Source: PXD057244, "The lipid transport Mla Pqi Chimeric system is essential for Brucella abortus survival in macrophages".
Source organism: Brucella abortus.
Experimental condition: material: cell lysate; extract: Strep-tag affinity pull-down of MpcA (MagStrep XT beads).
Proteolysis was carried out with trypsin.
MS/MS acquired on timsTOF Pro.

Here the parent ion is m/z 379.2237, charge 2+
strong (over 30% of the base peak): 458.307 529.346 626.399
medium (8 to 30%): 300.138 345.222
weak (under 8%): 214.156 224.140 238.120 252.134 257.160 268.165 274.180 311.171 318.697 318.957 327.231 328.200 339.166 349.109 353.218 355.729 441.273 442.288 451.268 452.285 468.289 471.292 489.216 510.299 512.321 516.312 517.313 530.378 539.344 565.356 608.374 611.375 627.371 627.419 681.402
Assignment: MPAIAVR
Est. probability: 99%
Other candidates: nothing close
Modified residues: none | Molecular formula: C33H60N10O8S | Theoretical neutral mass: 756.4316 Da | Precursor error: +1.6 ppm | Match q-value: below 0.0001 | From protein: Carboxynorspermidine/carboxyspermidine decarboxylase (nspC, Q57F25) | Observed mass: 756.433 Da
Assignments:
m/z 529.346: y5
m/z 626.399: y6
m/z 458.307: y4
m/z 300.138: b3
m/z 345.222: y3
m/z 257.160: y2-NH3
m/z 512.321: y5-NH3
m/z 328.200: y3-NH3
m/z 353.218: int(PAIA)
m/z 452.285: int(PAIAV)